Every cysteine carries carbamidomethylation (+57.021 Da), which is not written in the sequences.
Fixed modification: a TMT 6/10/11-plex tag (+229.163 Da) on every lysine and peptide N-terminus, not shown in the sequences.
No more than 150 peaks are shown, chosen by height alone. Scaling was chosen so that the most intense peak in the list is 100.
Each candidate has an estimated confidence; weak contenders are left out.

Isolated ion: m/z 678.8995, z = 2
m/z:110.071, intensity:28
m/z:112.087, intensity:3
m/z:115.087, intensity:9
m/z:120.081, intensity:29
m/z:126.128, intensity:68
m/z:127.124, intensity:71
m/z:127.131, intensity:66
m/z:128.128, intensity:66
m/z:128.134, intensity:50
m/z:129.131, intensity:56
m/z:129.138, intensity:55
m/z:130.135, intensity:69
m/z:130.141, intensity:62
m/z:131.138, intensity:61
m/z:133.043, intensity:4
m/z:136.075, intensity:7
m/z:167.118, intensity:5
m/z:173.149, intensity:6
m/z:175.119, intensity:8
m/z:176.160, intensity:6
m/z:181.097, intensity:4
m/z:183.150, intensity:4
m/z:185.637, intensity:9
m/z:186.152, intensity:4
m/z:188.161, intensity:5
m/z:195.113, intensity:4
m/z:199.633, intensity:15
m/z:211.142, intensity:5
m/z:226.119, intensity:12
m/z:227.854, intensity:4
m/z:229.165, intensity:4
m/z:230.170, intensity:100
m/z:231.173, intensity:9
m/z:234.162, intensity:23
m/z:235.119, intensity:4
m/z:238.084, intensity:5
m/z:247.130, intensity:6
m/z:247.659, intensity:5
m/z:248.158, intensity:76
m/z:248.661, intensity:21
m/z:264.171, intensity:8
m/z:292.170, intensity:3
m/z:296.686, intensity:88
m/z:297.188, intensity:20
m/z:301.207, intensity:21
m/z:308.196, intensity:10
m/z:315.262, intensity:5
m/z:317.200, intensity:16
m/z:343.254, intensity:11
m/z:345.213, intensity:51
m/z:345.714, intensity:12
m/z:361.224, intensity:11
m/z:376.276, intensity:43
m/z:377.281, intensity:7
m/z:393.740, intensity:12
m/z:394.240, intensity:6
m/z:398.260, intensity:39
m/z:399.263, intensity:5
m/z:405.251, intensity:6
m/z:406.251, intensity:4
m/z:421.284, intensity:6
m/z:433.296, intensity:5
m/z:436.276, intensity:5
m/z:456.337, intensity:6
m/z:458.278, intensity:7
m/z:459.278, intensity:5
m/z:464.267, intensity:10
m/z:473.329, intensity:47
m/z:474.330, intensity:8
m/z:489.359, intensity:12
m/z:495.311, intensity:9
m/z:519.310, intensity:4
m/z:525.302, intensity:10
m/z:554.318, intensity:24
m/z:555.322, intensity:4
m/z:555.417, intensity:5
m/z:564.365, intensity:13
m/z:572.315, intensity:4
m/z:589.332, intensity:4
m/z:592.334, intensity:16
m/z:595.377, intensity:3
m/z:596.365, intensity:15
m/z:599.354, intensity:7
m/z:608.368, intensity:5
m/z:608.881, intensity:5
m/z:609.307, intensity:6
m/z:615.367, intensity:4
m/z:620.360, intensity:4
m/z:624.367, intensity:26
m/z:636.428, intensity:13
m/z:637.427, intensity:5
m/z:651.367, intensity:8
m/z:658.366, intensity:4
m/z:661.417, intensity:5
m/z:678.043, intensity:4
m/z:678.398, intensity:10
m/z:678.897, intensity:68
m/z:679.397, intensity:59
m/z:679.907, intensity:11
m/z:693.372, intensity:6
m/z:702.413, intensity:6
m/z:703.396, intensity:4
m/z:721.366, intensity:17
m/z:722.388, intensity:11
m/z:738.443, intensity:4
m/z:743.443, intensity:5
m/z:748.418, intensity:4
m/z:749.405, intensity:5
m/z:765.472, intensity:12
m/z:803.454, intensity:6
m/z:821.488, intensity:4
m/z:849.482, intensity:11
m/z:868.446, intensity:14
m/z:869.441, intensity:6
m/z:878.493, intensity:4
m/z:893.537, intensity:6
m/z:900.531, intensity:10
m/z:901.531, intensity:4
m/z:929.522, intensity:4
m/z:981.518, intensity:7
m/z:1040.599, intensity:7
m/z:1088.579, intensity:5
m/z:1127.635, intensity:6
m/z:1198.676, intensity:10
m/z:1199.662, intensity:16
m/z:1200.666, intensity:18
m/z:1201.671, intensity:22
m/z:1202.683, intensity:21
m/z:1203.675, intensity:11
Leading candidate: SFQEFLK
Estimated confidence: 99%
Also possible: nothing close
Modifications: only the fixed ones
Formula: C59[13C]8H103N11[15N]2O16
Theoretical neutral mass: 1355.7855 Da
Precursor error: -0.8 ppm
Measured neutral mass: 1355.784 Da
Cleavage: one end was not made by the enzyme
Annotated peaks:
120.08 → imm. F
126.13 → reporter
127.12 → reporter
127.13 → reporter
128.13 → reporter
128.13 → reporter
129.13 → reporter
129.14 → reporter
130.14 → reporter
130.14 → reporter
131.14 → reporter
230.17 → tag ion
231.17 → tag ion M+1
317.20 → b1
376.28 → y1
377.28 → y1 M+1
436.28 → a2
464.27 → b2
489.36 → y2
592.33 → b3
636.43 → y3
637.43 → y3 M+1
678.90 → parent^2
679.40 → parent^2 M+1
693.37 → a4
721.37 → b4
765.47 → y4
868.45 → b5
893.54 → y5
981.52 → b6
1040.60 → y6

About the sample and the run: The sample was obtained from Homo sapiens. Sample conditions: material: vitreous humor. Protease for the digest: trypsin. Fragmentation: HCD; instrument: Orbitrap Exploris 480.